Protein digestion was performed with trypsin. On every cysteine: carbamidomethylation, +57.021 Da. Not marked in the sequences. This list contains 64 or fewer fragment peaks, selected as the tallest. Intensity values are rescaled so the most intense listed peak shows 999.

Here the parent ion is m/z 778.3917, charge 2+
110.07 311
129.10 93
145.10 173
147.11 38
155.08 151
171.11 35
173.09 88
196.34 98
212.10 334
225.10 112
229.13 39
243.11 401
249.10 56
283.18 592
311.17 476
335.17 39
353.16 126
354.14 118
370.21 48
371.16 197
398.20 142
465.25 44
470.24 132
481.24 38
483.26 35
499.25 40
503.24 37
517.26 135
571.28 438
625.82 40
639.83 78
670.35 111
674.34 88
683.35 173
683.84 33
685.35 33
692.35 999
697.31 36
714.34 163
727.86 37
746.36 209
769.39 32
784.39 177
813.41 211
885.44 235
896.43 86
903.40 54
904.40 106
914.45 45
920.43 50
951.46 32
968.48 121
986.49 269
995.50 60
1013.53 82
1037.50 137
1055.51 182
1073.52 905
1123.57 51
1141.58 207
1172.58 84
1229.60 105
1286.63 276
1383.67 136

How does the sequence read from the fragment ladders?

Precursor (2+) at m/z 778.3917: neutral mass 1554.769 Da.

The y series is read from the C-terminus and starts from water plus a proton (19.018):
y2 243.11: +224.09 = perhaps H + S (order unknown)
y3 371.16: +128.05 = Q
y4 470.24: +99.08 = V
y5 571.28: +101.04 = T
y6 670.35: +99.07 = V
y7 784.39: +114.04 = N
y8 885.44: +101.05 = T
y9 986.49: +101.05 = T
y10 1073.52: +87.03 = S
y11 1172.58: +99.06 = V
y12 1229.60: +57.02 = G
y13 1286.63: +57.03 = G
y14 1383.67: +97.04 = P
What remains between the final y ion and the whole peptide (MH+)? 172.11 = a gap, not read here

b series, reading in from the N-terminus, initial value a proton (1.007):
b2 173.09: +172.08 = perhaps A + T (order unknown)
b(n) 483.26: +310.17 = a gap, not read here

That gives (172.08 Da)PGGVSTTNVTVQ(224.09 Da); these steps do not settle the rest.

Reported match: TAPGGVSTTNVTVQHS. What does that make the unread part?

172.08 = TA (calculated 172.085)
224.09 = HS (calculated 224.091)
Its calculated mass is 1554.764 Da, and the precursor gives 1554.769.

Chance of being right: 0.99
Matched peaks:
* 692.35 = y_14++
* 1073.52 = y_10
* 311.17 = int PGGV
* 571.28 = y_5
* 243.11 = y_2
* 212.10 = int PGG
* 110.07 = imm. H
* 1286.63 = y_13
* 986.49 = y_9
* 885.44 = y_8
* 371.16 = y_3
* 1055.51 = y_10-H2O
* 784.39 = y_7
* 145.10 = a_2
* 683.35 = y_14-H2O++
* 155.08 = b_2-H2O
* 398.20 = int PGGVS
* 1383.67 = y_14
* 470.24 = y_4
* 353.16 = y_3-H2O
* 968.48 = b_11-NH3
* 354.14 = y_3-NH3
* 225.10 = y_2-H2O
* 670.35 = y_6
* 1229.60 = y_12
* 173.09 = b_2
* 1172.58 = y_11
* 465.25 = b_6-H2O
* 499.25 = int PGGVST
* 727.86 = y_15++
* 483.26 = b_6
* 683.84 = y_14-NH3++
* 769.39 = precursor-H2O++